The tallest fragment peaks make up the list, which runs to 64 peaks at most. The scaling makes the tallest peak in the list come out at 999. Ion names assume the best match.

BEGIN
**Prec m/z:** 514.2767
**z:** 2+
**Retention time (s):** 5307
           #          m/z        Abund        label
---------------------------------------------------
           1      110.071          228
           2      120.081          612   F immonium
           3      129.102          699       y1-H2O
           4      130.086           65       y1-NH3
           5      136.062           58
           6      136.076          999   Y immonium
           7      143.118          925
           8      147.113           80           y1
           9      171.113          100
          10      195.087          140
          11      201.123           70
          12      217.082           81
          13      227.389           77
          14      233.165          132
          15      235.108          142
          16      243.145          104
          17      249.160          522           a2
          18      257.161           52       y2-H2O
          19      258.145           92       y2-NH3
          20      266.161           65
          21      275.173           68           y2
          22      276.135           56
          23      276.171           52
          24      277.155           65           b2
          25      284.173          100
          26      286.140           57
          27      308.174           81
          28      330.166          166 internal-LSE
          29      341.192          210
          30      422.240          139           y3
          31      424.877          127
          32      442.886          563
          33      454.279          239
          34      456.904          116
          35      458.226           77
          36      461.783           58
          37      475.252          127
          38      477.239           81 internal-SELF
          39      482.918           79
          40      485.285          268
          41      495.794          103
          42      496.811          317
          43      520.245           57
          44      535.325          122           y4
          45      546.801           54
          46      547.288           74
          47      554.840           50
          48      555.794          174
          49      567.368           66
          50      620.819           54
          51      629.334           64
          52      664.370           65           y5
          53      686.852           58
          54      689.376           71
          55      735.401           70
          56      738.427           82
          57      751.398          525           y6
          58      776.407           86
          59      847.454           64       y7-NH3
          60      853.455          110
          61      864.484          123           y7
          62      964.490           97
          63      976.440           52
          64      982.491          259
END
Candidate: YLSELFQK
Assignment confidence: 0.99
Could also be: -
Theoretical neutral mass: 1026.5386 Da
Share of listed intensity explained: 42%
Backbone bonds with an ion: 7 of 7
Neutral mass: 1026.539 Da
Order not fixed by the main ion series: none

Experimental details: The sample was prepared from Streptococcus pneumoniae D39. The study examines how the conserved streptococcal S protein (Ess) coordinates cell wall repair and modification in Streptococcus pneumoniae. Proteins interacting with the S protein were identified by GFP-Trap pull-down of a GFP-Ess fusion strain compared with a strain expressing GFP alone as a negative control, followed by LC-MS/MS. Recorded for this sample: strain: D39; material: cell lysate; medium: C+Y medium; time: exponential phase (OD600 0.2); extract: GFP-Trap pull-down. The protease here was trypsin. Recorded on Orbitrap Exploris 480.